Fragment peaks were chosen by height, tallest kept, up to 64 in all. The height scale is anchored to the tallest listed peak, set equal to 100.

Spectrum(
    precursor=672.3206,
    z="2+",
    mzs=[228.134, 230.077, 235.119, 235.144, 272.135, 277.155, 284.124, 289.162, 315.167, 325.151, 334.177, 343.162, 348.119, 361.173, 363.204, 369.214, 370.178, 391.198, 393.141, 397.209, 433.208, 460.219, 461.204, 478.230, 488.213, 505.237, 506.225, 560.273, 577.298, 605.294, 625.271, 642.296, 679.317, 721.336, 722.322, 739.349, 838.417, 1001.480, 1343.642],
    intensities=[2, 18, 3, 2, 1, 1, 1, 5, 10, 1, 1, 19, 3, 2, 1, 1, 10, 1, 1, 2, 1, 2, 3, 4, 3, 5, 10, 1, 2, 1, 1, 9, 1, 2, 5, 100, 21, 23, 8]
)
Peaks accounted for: 289.162 y2 +NR, 505.237 y4 +SE, 642.296 y5 +H, 739.349 y6 +P, 370.178 y6^2, 838.417 y7 +V, 1001.480 y8 +Y, 230.077 b3 +DGG, 343.162 b4 +L, 506.225 b5 +Y, 605.294 b6 +V, 272.135 y2-NH3, 625.271 y5-NH3, 721.336 y6-H2O, 722.322 y6-NH3, 361.173 y6-H2O^2, 325.151 b4-H2O, 488.213 b5-H2O, 315.167 a4, 478.230 a5, 577.298 a6, 1343.642 p, 228.134 internal GGL, 235.119 internal PH, 277.155 internal LY, 334.177 internal GLY, 391.198 internal GGLY
Top hit: DGGLYVPHSENR (0.99)
PTMs: none | Molecular formula: C57H86N18O20 | Explained intensity: 93% | Bonds covered: 7 of 11 | Source protein: Large ribosomal subunit protein uL18 (RPL5, P26321) | Position in protein: 168-179 | Taxon: Saccharomyces cerevisiae | Measured neutral mass: 1342.627 Da | Residues the ladder does not order: D1-G3, S9-E10, N11-R12

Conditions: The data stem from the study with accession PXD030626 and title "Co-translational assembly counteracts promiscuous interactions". The biological material was derived from Saccharomyces cerevisiae. Sample details: material: affinity pull-down eluate. Protease: trypsin. The data come from Orbitrap Fusion Lumos. Processing: isotope clusters collapsed and converted to charge 1; other peaks left as measured.